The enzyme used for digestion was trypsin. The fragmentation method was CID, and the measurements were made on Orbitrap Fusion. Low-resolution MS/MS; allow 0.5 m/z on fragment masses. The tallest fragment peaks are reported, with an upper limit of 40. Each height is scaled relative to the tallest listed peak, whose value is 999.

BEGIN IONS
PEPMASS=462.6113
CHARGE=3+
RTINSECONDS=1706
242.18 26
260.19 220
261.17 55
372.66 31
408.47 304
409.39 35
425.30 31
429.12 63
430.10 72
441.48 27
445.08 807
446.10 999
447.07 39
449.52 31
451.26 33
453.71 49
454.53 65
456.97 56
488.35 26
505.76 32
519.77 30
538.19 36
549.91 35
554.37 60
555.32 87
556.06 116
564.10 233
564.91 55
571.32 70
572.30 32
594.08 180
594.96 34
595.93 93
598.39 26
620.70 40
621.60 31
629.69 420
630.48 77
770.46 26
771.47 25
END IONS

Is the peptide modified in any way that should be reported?
No, nothing to report.

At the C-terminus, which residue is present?
K, that is, lysine.

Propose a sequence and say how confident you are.
KALEEAGAKVELK (prob. 0.99)

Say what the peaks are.
260.19 is y(2)+; 488.35 is y(4)+; 408.47 is y(8)++; 594.08 is y(11)++; 629.69 is y(12)++; 571.32 is b(5)+; 770.46 is b(8)+; 564.10 is b(11)++; 598.39 is y(5)-H2O+; 572.30 is b(5)+ isotope

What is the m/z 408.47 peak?
The ion observed at m/z 408.47 is y(8)++. It represents the last 8 residues (AGAKVELK), charge 2+.